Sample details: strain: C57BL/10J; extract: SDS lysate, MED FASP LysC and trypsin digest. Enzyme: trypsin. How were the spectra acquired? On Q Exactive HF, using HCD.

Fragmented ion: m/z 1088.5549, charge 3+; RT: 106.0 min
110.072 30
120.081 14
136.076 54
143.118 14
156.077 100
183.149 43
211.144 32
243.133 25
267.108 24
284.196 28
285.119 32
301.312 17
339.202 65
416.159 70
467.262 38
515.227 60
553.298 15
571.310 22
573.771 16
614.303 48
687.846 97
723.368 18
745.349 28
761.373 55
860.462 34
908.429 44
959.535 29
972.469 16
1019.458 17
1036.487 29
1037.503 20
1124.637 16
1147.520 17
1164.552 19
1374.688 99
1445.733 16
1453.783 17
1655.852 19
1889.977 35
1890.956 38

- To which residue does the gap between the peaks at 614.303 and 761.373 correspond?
  Difference 147.070, in line with phenylalanine (F) (residue mass 147.068).

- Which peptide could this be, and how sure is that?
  {"GLIESALNLGRTLDSDYAPLQQFFVVMEH": "near certain, 99%"}

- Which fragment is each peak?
  110.072  Imm-H
120.081  Imm-F
136.076  Imm-Y
143.118  a2
156.077  y1
183.149  int. PL-CO
211.144  int. PL
243.133  int. IE
267.108  y2-H2O
284.196  b3
285.119  y2
339.202  int. PLQ
416.159  y3
467.262  int. PLQQ
515.227  y4
553.298  b6-H2O
571.310  b6
573.771  y9-H2O²⁺
614.303  y5
687.846  y11²⁺
723.368  y12²⁺
761.373  y6
908.429  y7
1019.458  y8-NH3
1036.487  y8
1124.637  b11
1147.520  y9-NH3
1164.552  y9
1374.688  y11
1445.733  y12
1453.783  b14
1655.852  b16
1889.977  b18

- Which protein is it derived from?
  Protein RUFY3 (Rufy3, Q9D394), residues 82 to 110 (not unique: other genes encoding it, 1).